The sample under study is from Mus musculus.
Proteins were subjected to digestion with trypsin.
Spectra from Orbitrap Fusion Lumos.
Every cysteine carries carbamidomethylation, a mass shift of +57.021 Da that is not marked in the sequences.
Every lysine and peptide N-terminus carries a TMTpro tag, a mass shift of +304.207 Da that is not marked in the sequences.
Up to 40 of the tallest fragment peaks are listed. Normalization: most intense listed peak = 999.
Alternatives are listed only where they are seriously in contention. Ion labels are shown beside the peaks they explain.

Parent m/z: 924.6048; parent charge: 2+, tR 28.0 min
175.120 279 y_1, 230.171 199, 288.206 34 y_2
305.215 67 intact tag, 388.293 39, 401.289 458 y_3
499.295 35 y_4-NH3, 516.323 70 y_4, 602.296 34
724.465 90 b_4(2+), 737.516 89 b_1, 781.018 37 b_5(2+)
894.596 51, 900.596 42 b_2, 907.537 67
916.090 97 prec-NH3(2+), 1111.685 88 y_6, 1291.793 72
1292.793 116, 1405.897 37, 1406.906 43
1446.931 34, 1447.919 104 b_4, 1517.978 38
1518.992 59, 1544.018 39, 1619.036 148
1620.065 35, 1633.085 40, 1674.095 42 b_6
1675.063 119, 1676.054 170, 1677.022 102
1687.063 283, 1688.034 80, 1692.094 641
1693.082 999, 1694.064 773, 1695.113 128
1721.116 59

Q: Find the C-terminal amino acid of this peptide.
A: The residue is arginine (R).

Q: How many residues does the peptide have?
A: Number of residues: 7.

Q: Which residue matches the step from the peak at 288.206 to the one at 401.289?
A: The gap is 113.083, which matches leucine or isoleucine (L/I), residue mass 113.084.

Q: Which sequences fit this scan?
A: KYKDIIR
Estimated probability: 99%

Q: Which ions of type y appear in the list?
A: y1, y2, y3, y4 and y6.